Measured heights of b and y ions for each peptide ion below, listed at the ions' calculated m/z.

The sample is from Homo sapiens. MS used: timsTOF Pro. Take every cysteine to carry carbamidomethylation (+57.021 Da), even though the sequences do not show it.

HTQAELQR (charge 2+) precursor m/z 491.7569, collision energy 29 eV
	(416.262 606) "y3"
	(438.210 208) "b4"
	(545.304 398) "y4"
	(616.341 226) "y5"
	(680.336 86) "b6"
	(744.400 597) "y6"
	(808.395 443) "b7"
	(845.448 1000) "y7"

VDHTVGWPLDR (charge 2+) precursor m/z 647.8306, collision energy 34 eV
	(352.162 291) "b3"
	(500.283 721) "y4"
	(686.362 497) "y5"
	(743.383 1000) "y6"
	(842.452 448) "y7"
	(892.431 255) "b8"
	(943.500 303) "y8"

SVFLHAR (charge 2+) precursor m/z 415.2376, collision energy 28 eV
	(246.156 356) "y2"
	(383.215 969) "y3"
	(496.299 299) "y4"
	(643.367 1000) "y5"
	(742.436 124) "y6"

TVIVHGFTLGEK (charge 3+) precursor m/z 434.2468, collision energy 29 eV
	(333.177 390) "y3"
	(444.732 1000) "y8²⁺"
	(446.261 679) "y4"
	(494.267 398) "y9²⁺"
	(547.309 418) "y5"
	(694.377 650) "y6"
	(751.398 635) "y7"
	(888.457 245) "y8"
	(987.526 305) "y9"

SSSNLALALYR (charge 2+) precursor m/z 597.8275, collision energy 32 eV
	(338.182 615) "y2"
	(522.303 855) "y4"
	(635.388 1000) "y5"
	(673.352 374) "b7"
	(706.425 480) "y6"
	(819.509 302) "y7"
	(933.552 598) "y8"
	(1020.536 212) "b10"
	(1020.584 385) "y9"

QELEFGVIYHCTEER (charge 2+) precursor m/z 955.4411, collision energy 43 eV
	(304.162 874) "y2"
	(647.304 703) "b5"
	(694.282 522) "y5"
	(803.393 775) "b7"
	(831.341 1000) "y6"
	(994.405 333) "y7"
	(1107.489 847) "y8"

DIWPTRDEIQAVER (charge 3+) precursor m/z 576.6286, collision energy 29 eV
	(602.326 359) "y5"
	(608.818 599) "y10²⁺"
	(657.344 570) "y11²⁺"
	(663.328 1000) "b11²⁺"
	(715.410 591) "y6"
	(750.384 430) "y12²⁺"
	(777.383 641) "b13²⁺"
	(844.452 479) "y7"
	(959.479 366) "y8"
	(1013.469 528) "b8"
	(1126.553 148) "b9"

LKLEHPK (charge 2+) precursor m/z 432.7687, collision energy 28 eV
	(242.186 746) "b2"
	(244.166 788) "y2"
	(381.224 915) "y3"
	(510.267 508) "y4"
	(621.372 924) "b5"
	(623.351 1000) "y5"
	(751.446 1000) "y6"

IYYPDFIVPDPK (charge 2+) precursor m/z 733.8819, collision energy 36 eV
	(244.166 615) "y2"
	(277.155 983) "b2"
	(440.218 854) "b3"
	(456.245 692) "y4"
	(555.314 539) "y5"
	(668.398 641) "y6"
	(912.450 684) "b7"
	(930.493 282) "y8"
	(1027.546 1000) "y9"
	(1190.609 521) "y10"

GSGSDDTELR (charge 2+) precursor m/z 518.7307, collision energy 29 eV
	(288.203 1000) "y2"
	(518.293 559) "y4"
	(633.320 527) "y5"
	(748.347 882) "y6"
	(835.379 740) "y7"
	(892.401 921) "y8"

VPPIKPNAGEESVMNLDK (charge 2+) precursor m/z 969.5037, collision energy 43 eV
	(294.181 1000) "b3"
	(407.265 520) "b4"
	(489.267 922) "y4"
	(535.360 233) "b5"
	(719.376 380) "y6"
	(806.408 496) "y7"
	(817.493 411) "b8"
	(1403.647 542) "y13"

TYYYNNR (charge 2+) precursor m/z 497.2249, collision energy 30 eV
	(265.118 390) "b2"
	(403.205 556) "y3"
	(428.182 293) "b3"
	(566.268 614) "y4"
	(729.331 1000) "y5"
	(892.395 483) "y6"

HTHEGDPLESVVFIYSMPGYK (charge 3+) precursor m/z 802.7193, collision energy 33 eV
	(339.136 561) "b6²⁺"
	(387.662 268) "b7²⁺"
	(444.204 708) "b8²⁺"
	(464.250 366) "y4"
	(508.725 457) "b9²⁺"
	(552.241 418) "b10²⁺"
	(595.291 240) "y5"
	(601.775 589) "b11²⁺"
	(602.807 380) "y10²⁺"
	(651.310 328) "b12²⁺"
	(677.264 338) "b6"
	(682.323 348) "y6"
	(724.844 394) "b13²⁺"
	(774.317 477) "b7"
	(781.386 648) "b14²⁺"
	(845.386 1000) "y7"
	(887.401 282) "b8"
	(906.434 317) "b16²⁺"
	(951.471 359) "y17²⁺"
	(958.470 359) "y8"
	(1084.522 31) "y19²⁺"
	(1103.475 324) "b10"
	(1105.539 206) "y9"
	(1130.523 509) "b20²⁺"
	(1202.544 105) "b11"
	(1204.607 428) "y10"
	(1301.612 192) "b12"
	(1303.676 91) "y11"